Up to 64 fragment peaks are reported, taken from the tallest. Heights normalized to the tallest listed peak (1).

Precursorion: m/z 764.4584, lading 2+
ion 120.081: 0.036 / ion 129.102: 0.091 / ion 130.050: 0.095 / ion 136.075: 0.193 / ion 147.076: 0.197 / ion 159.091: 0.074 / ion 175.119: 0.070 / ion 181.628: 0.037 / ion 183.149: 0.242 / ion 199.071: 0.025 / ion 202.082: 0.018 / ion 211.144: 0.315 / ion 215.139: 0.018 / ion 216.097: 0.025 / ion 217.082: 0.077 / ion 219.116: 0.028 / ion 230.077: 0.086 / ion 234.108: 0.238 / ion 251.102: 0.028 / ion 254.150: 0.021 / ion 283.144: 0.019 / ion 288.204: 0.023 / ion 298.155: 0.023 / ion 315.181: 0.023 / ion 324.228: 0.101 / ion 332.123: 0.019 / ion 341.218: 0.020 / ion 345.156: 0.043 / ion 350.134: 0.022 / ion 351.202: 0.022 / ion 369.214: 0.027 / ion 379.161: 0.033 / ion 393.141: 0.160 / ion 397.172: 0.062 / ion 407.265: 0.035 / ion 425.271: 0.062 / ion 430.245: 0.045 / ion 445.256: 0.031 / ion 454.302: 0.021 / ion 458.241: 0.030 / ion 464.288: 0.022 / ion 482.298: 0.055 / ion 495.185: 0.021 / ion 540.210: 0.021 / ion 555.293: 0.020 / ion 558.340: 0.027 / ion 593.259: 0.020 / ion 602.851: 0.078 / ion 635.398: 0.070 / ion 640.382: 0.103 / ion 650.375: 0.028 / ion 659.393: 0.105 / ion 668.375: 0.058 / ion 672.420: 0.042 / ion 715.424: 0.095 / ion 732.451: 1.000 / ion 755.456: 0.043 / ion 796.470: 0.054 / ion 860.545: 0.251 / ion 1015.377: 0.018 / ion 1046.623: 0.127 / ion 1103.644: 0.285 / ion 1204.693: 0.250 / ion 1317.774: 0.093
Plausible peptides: {"PLLTGWKPPLHIR": "secure, 99%"}
Mods: none | Calculated monoisotopic mass: 1526.9086 Da | Mass error: -4.1 ppm | Bond coverage: 9 of 12 | Protein: DEAD-box ATP-dependent RNA helicase 35 (RH35, Q9LU46) | Protein positions: 106-118 | Taxon: Arabidopsis thaliana | Neutral mass: 1526.902 Da | Termini: one end was not made by the enzyme
Assigned peaks:
ion	m/z
Imm-W	159.091
y(1)	175.119
a(2)	183.149
b(2)	211.144
int(LT)	215.139
y(2)	288.204
int(WK)	315.181
b(3)	324.228
int(TGW)	345.156
b(4)-H2O	407.265
b(4)	425.271
int(PPLH)	445.256
a(5)	454.302
int(LTGW)	458.241
b(5)-H2O	464.288
b(5)	482.298
int(PPLHI)	558.340
y(10)++	602.851
y(5)	635.398
a(6)	640.382
y(11)++	659.393
b(6)	668.375
y(6)-NH3	715.424
y(6)	732.451
precursor-H2O++	755.456
b(7)	796.470
y(7)	860.545
y(8)	1046.623
y(10)	1204.693
y(11)	1317.774

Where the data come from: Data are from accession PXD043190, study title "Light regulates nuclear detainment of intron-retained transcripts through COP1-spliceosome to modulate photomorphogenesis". The sample derives from Arabidopsis thaliana. Conditions of this sample: genotype: DCS2 overexpression (YFP tag); treatment: immunoprecipitation bait DCS2 (YFP tag). The proteins were cleaved with trypsin. Instrument: Orbitrap Fusion; fragmentation: HCD.